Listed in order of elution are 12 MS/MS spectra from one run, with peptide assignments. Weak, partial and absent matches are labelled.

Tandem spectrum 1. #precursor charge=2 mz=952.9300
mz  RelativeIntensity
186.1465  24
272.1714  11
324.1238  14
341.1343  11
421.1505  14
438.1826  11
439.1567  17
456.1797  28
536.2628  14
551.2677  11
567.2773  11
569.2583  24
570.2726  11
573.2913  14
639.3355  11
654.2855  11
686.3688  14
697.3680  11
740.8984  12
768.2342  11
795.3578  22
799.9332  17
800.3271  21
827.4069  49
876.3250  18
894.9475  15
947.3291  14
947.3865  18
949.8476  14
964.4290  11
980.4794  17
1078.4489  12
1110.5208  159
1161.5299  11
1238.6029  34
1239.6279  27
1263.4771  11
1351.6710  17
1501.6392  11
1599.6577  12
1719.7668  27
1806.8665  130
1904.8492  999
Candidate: S(+79.97)GNSGALKPADSTFYGPR (prob. 70%) or SGNS(+79.97)GALKPADSTFYGPR (prob. 20%)
Same sequence; the site is what is uncertain.
Neutral mass: 1903.845 Da
Marked peaks (first sequence): 272.1714: y2; 639.3355: y5; 827.4069: y7; 1110.5208: y10; 1238.6029: y11; 1078.4489: b11; 456.1797: b6-H3PO4; 569.2583: b7-H3PO4; 697.3680: b8-H3PO4; 438.1826: b9-NH3^2+; 980.4794: b11-H3PO4; 1904.8492: prec

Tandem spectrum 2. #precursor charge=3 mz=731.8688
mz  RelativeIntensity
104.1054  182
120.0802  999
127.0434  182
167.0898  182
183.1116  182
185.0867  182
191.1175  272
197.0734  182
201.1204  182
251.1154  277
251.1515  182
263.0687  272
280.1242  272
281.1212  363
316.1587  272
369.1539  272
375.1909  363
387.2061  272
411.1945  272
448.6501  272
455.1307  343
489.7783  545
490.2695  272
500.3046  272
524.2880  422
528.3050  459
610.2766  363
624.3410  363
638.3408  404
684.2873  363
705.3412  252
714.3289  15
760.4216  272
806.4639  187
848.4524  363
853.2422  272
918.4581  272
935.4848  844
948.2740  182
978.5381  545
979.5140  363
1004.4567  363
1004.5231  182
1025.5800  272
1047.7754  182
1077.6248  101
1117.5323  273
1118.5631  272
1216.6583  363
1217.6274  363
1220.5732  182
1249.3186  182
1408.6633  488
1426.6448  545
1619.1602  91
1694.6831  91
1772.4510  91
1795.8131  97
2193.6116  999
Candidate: no confident match
Neutral mass: 2192.585 Da

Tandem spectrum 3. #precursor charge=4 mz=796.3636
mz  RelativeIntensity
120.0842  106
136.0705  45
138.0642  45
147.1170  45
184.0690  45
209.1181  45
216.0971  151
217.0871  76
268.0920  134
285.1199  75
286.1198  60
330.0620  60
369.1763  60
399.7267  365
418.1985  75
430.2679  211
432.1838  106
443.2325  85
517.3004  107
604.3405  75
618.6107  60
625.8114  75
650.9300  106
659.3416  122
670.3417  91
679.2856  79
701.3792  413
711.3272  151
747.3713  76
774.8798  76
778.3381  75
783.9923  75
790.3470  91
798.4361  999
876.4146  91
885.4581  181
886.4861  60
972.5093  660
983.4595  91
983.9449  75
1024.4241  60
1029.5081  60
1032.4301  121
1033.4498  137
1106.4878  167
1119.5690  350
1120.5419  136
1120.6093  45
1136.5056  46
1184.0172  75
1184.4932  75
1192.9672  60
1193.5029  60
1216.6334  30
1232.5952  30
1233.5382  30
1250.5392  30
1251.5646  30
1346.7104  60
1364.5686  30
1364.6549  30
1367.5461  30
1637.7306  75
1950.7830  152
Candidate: SQS(+79.97)FGGGGGGATVHSHAFNNLFSSPPSSPVSK (prob. 70%) or SQSFGGGGGGATVHS(+79.97)HAFNNLFSSPPSSPVSK (prob. 10%) or SQSFGGGGGGAT(+79.97)VHSHAFNNLFSSPPSSPVSK (prob. 5%)
Same sequence; the site is what is uncertain.
Neutral mass: 3181.425 Da
Marked peaks (first sequence): 430.2679: y4; 517.3004: y5; 604.3405: y6; 701.3792: y7; 798.4361: y8; 399.7267: y8^2+; 885.4581: y9; 443.2325: y9^2+; 972.5093: y10; 1119.5690: y11; 1346.7104: y13; 1120.5419: y21^2+; 747.3713: y21^3+; 216.0971: b2; 1367.5461: b15; 1950.7830: b20; 650.9300: b20^3+; 1032.4301: b21^2+; 1232.5952: y25-H2O^2+; 285.1199: b3-H3PO4; 432.1838: b4-H3PO4; 983.4595: b21-H3PO4^2+; 1184.0172: b24-H2O^2+; 1184.4932: b24-NH3^2+; 369.1763: int SSPP

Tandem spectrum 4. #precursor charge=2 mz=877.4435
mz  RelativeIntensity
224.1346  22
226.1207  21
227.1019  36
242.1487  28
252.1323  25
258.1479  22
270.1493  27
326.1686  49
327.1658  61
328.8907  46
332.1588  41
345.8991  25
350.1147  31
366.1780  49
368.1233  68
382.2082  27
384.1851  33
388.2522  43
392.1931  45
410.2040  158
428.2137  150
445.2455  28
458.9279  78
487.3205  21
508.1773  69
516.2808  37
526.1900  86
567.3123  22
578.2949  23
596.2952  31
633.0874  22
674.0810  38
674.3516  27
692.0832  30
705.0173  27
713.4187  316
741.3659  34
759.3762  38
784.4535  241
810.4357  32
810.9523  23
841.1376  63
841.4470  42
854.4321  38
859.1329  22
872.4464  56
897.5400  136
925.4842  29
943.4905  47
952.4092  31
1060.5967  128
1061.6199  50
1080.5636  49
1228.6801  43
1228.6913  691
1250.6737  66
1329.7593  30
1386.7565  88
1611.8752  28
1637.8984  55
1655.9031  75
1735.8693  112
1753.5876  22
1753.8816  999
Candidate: S(+79.97)TVGTPAYIAPEVLQK (prob. 90%) or ST(+79.97)VGTPAYIAPEVLQK (prob. 10%)
Same sequence; the site is what is uncertain.
Share of listed intensity explained: 71%
Bonds covered: 9 of 15
Neutral mass: 1752.872 Da
Marked peaks (first sequence): 388.2522: y3; 487.3205: y4; 713.4187: y6; 784.4535: y7; 897.5400: y8; 1060.5967: y9; 1228.6913: y11; 1329.7593: y12; 1386.7565: y13; 368.1233: b3; 526.1900: b5; 258.1479: y2-NH3; 270.1493: b3-H3PO4; 350.1147: b3-H2O; 327.1658: b4-H3PO4; 428.2137: b5-H3PO4; 508.1773: b5-H2O; 596.2952: b7-H3PO4; 759.3762: b8-H3PO4; 872.4464: b9-H3PO4; 952.4092: b9-H2O; 943.4905: b10-H3PO4; 1753.8816: prec; 227.1019: int PE; 242.1487: int LQ; 326.1686: int PEV; 332.1588: int PAY; 445.2455: int PAYI; 516.2808: int PAYIA; 567.3123: int PEVLQ

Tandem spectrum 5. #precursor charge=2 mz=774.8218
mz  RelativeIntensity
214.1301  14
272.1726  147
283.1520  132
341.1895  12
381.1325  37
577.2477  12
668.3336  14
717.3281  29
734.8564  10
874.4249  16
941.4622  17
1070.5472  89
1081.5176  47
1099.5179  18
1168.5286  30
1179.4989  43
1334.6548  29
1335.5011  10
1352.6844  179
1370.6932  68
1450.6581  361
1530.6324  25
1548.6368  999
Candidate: RGS(+79.97)PVGNGYAAS(+79.97)PR (prob. 90%)
Share of listed intensity explained: 67%
Bonds covered: 4 of 13
Neutral mass: 1547.629 Da
Marked peaks: 272.1726: y2; 1168.5286: y11; 1335.5011: y12; 214.1301: b2; 381.1325: b3; 577.2477: b5; 341.1895: y3-H3PO4; 874.4249: y9-H3PO4; 1070.5472: y11-H3PO4; 283.1520: b3-H3PO4; 941.4622: b10-H3PO4; 1179.4989: b12-H3PO4; 1548.6368: prec

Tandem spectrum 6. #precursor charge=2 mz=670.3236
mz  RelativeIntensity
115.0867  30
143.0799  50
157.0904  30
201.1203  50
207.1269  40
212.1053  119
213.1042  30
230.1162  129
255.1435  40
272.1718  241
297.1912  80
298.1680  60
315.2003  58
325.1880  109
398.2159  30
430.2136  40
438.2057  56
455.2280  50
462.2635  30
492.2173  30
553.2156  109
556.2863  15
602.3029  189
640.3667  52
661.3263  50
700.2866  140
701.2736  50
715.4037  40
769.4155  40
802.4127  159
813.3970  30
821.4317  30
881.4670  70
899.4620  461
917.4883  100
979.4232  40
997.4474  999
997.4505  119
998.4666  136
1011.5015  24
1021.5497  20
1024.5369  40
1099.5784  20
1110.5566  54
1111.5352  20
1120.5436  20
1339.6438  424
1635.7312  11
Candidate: AASLPSLFGGS(+79.97)PR (prob. 99%)
Share of listed intensity explained: 55%
Bonds covered: 6 of 12
Neutral mass: 1338.633 Da
Marked peaks: 272.1718: y2; 553.2156: y5; 700.2866: y6; 997.4505: y9; 143.0799: b2; 230.1162: b3; 640.3667: b7; 255.1435: y2-NH3; 398.2159: y4-H3PO4; 455.2280: y5-H3PO4; 602.3029: y6-H3PO4; 802.4127: y8-H3PO4; 899.4620: y9-H3PO4; 979.4232: y9-H2O; 1099.5784: y11-H3PO4; 212.1053: b3-H2O; 325.1880: b4-H2O; 769.4155: b8-H2O; 115.0867: a2; 661.3263: prec-H2O^2+; 1339.6438: prec

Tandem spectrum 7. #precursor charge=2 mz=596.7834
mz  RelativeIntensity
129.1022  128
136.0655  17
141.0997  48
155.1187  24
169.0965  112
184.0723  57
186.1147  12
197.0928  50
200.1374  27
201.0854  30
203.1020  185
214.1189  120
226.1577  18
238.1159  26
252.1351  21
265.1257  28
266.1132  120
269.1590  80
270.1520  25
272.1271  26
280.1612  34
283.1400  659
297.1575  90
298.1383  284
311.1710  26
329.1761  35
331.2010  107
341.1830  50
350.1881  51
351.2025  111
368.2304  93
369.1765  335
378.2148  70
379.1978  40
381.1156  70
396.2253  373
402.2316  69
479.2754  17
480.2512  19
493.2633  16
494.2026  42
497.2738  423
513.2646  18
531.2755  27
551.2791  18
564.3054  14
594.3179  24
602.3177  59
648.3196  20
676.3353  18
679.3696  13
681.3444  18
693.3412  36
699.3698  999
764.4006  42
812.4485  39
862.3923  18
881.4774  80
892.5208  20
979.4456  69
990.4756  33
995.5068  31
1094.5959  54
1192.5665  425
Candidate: VNS(+79.97)LC(+57.02)PGPLR (prob. 90%)
Share of listed intensity explained: 43%
Bonds covered: 3 of 9
Neutral mass: 1191.552 Da
Marked peaks: 699.3698: y6; 350.1881: y6^2+; 812.4485: y7; 979.4456: y8; 214.1189: b2; 381.1156: b3; 494.2026: b4; 368.2304: y3-NH3; 881.4774: y8-H3PO4; 995.5068: y9-H3PO4; 197.0928: b2-NH3; 283.1400: b3-H3PO4; 396.2253: b4-H3PO4; 252.1351: int PGP

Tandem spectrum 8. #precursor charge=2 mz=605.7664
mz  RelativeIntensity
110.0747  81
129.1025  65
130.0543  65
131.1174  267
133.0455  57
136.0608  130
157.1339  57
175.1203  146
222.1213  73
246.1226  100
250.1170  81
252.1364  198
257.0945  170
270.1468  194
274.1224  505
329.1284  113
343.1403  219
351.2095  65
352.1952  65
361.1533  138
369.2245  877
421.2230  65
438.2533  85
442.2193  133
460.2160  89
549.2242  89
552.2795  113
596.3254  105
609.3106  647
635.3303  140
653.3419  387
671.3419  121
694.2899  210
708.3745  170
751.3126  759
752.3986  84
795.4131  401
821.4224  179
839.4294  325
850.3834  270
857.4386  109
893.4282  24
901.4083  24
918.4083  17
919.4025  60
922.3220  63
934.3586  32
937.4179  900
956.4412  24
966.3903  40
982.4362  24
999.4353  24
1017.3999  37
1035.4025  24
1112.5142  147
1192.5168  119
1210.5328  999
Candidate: LC(+57.02)SVGGTS(+79.97)PPR (prob. 98%)
Share of listed intensity explained: 62%
Bonds covered: 7 of 10
Neutral mass: 1209.518 Da
Marked peaks: 175.1203: y1; 369.2245: y3; 694.2899: y6; 751.3126: y7; 850.3834: y8; 937.4179: y9; 549.2242: y10^2+; 274.1224: b2; 361.1533: b3; 460.2160: b4; 352.1952: y3-NH3; 438.2533: y4-H3PO4; 270.1468: y5-H3PO4^2+; 653.3419: y7-H3PO4; 752.3986: y8-H3PO4; 839.4294: y9-H3PO4; 919.4025: y9-H2O; 343.1403: b3-H2O; 442.2193: b4-H2O; 246.1226: a2; 1210.5328: prec

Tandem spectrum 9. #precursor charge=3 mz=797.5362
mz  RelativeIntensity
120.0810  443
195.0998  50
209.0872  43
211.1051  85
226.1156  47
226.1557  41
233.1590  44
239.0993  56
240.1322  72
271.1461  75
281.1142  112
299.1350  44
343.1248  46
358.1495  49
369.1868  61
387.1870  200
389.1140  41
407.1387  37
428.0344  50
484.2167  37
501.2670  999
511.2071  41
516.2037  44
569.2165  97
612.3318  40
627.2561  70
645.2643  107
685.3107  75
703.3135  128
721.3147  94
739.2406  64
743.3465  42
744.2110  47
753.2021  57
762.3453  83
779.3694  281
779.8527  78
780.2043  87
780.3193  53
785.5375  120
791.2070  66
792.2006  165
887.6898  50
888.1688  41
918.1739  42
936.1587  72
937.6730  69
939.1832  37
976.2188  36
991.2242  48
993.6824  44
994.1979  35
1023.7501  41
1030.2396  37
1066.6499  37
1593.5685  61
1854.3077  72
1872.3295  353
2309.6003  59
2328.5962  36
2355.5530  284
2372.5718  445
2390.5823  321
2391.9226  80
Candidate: no reliable match
Neutral mass: 2389.587 Da

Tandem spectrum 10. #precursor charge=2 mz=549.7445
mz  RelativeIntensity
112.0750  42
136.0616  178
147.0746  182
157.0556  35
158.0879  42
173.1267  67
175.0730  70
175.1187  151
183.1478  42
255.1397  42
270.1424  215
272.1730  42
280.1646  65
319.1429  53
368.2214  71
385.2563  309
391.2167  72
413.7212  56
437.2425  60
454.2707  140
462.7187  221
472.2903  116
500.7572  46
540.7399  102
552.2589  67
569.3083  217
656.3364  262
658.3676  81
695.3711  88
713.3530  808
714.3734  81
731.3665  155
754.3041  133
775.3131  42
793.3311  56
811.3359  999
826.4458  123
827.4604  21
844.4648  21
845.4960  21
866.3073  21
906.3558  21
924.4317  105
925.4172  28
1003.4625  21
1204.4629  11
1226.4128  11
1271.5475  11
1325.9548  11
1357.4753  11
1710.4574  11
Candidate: SSLGSDS(+79.97)PLR (prob. 99%)
Share of listed intensity explained: 73%
Bonds covered: 6 of 9
Neutral mass: 1097.474 Da
Marked peaks: 175.1187: y1; 385.2563: y3; 552.2589: y4; 754.3041: y6; 811.3359: y7; 924.4317: y8; 462.7187: y8^2+; 175.0730: b2; 454.2707: y4-H3PO4; 569.3083: y5-H3PO4; 656.3364: y6-H3PO4; 713.3530: y7-H3PO4; 793.3311: y7-H2O; 826.4458: y8-H3PO4; 413.7212: y8-H3PO4^2+; 270.1424: b3-H2O; 906.3558: b9-H2O; 147.0746: a2; 500.7572: prec-H3PO4^2+; 540.7399: prec-H2O^2+

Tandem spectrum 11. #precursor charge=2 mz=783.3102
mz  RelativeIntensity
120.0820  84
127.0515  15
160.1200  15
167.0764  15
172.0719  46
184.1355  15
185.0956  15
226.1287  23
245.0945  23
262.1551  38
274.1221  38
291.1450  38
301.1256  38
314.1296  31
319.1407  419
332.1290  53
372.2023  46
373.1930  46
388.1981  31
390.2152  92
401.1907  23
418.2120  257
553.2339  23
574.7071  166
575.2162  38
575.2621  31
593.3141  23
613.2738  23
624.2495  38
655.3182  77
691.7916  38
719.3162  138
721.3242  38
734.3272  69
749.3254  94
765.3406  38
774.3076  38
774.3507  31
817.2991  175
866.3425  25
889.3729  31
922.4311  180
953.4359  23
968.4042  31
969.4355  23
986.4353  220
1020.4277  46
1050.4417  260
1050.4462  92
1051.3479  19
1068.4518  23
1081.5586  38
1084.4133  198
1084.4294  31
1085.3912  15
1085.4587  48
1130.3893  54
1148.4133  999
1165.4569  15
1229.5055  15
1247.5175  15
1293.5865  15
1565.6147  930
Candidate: GNFVPSM(+15.99)PS(+79.97)M(+15.99)GSSR (prob. 45%) or GNFVPSM(+15.99)PSM(+15.99)GS(+79.97)SR (prob. 45%) or GNFVPSM(+15.99)PSM(+15.99)GSS(+79.97)R (prob. 10%)
Same sequence; the site is what is uncertain.
Neutral mass: 1564.606 Da
Marked peaks (first sequence): 262.1551: y2; 553.2339: y5; 817.2991: y7; 1051.3479: y9; 1148.4133: y10; 574.7071: y10^2+; 624.2495: y11^2+; 172.0719: b2; 319.1407: b3; 418.2120: b4; 749.3254: b7; 388.1981: y4-H2O; 719.3162: y7-H3PO4; 866.3425: y8-H3PO4; 1050.4417: y10-H3PO4; 1084.4133: y10-CH4SO; 1130.3893: y10-H2O; 575.2621: y11-H3PO4^2+; 301.1256: b3-H2O; 291.1450: a3; 390.2152: a4; 734.3272: prec-H3PO4^2+; 774.3076: prec-H2O^2+; 1565.6147: prec; 245.0945: int M(+15.99)P; 332.1290: int PSM(+15.99); 120.0820: F immonium

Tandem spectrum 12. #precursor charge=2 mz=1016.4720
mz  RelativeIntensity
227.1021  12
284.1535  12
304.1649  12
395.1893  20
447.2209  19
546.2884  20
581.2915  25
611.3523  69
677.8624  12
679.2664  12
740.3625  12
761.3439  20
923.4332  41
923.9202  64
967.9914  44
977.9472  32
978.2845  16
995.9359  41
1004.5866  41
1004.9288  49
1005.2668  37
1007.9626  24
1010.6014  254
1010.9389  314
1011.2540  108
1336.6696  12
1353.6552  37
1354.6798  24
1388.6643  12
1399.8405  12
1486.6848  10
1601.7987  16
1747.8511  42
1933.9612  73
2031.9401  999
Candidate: SVPLDS(+79.97)PPRPSSADVNGEK (prob. 85%)
Share of listed intensity explained: 50%
Bonds covered: 4 of 18
Neutral mass: 2030.929 Da
Marked peaks: 447.2209: y4; 546.2884: y5; 1353.6552: y13; 923.4332: y17^2+; 679.2664: b6; 1486.6848: b14; 1336.6696: y13-NH3; 1747.8511: y17-H3PO4; 581.2915: b6-H3PO4; 1388.6643: b14-H3PO4; 1601.7987: b16-H3PO4; 1007.9626: prec-NH3^2+; 2031.9401: prec

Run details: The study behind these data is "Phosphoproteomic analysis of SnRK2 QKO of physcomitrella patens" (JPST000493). Conditions of this sample: organism: Physcomitrella patens. Proteolysis was carried out with trypsin. Spectra from TripleTOF 5600.